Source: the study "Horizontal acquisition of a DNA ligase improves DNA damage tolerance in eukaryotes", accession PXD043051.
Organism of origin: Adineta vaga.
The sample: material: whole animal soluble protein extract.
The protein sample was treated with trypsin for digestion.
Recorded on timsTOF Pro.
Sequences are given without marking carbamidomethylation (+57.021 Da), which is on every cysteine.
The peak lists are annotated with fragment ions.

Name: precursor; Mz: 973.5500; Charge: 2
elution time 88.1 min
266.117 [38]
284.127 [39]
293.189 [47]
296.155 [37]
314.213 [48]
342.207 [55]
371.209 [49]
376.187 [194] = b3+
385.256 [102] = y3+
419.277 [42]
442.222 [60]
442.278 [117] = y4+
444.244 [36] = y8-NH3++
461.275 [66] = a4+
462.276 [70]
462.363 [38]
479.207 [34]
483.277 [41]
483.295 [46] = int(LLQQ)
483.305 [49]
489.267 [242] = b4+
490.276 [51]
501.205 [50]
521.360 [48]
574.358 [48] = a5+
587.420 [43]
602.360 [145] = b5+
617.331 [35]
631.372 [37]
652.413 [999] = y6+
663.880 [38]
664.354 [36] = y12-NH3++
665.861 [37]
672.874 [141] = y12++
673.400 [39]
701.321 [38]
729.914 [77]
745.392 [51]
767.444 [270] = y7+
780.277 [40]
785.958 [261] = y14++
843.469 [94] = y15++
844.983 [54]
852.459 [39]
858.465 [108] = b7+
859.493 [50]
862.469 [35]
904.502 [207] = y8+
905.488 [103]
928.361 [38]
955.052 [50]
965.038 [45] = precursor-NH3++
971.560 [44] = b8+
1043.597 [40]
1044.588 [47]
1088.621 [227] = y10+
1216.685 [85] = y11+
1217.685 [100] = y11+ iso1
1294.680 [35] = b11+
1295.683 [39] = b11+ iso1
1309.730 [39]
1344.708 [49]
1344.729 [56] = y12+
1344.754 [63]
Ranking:
  FIDLLQQIAHDPIGPIR | confident, 99%
Mods: none; Elemental formula: C90H144N24O24; Calculated monoisotopic mass: 1945.0785 Da; Error: +3.6 ppm; Explained intensity: 67%; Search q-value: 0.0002; Termini: one end was not made by the enzyme